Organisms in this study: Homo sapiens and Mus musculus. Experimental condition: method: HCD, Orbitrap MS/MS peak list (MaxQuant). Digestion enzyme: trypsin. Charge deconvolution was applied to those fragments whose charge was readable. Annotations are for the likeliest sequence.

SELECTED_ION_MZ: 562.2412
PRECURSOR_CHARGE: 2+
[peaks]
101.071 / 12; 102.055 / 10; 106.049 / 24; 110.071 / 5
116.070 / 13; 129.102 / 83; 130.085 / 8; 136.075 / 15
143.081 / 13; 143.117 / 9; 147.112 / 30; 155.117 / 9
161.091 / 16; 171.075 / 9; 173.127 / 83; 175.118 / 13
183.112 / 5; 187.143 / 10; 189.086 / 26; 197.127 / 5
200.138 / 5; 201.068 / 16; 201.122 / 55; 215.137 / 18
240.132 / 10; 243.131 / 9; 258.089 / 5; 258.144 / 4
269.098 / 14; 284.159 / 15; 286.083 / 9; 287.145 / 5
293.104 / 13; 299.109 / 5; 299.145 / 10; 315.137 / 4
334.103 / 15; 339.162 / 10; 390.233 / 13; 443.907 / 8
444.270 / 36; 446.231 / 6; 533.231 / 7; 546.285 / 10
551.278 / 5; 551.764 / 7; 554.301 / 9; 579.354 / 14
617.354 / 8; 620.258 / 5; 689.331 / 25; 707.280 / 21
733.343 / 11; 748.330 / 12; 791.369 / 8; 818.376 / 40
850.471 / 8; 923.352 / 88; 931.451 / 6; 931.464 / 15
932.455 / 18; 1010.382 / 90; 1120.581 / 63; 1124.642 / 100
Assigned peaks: -
Sequence: not identified
Observed mass: 1122.468 Da